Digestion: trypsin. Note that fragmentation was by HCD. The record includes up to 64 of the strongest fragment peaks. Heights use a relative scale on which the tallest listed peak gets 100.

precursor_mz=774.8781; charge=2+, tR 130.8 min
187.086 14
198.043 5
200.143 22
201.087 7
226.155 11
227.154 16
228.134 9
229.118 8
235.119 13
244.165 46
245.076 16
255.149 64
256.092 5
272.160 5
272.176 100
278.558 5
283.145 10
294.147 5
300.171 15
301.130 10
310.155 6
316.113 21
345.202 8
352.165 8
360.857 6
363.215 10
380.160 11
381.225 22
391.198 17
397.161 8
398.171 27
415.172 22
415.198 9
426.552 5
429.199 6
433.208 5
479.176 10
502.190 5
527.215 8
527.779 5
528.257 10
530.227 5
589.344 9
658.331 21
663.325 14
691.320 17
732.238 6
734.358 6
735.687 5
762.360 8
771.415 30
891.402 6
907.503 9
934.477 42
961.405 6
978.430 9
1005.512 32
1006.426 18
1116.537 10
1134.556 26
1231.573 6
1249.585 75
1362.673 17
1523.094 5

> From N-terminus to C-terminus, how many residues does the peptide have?
Its length is 12 residues.

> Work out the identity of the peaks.
244.165 is y2 | 381.225 is y3 | 658.331 is y5 | 771.415 is y6 | 934.477 is y7 | 1005.512 is y8 | 1134.556 is y9 | 1249.585 is y10 | 1362.673 is y11 | 300.171 is b2 | 415.198 is b3 | 226.155 is y2-H2O | 363.215 is y3-H2O | 1116.537 is y9-H2O | 1231.573 is y10-H2O | 272.176 is a2 | 201.087 is int. EA | 228.134 is int. IN | 229.118 is int. LD | 235.119 is int. HP | 245.076 is int. DE | 301.130 is int. YH | 316.113 is int. DEA | 391.198 is int. YIN | 415.172 is int. NYH | 429.199 is int. LDEA | 479.176 is int. DEAY | 528.257 is int. INYH

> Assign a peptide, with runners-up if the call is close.
WLDEAYINYHPK, probability 0.99

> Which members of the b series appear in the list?
b2 and b3.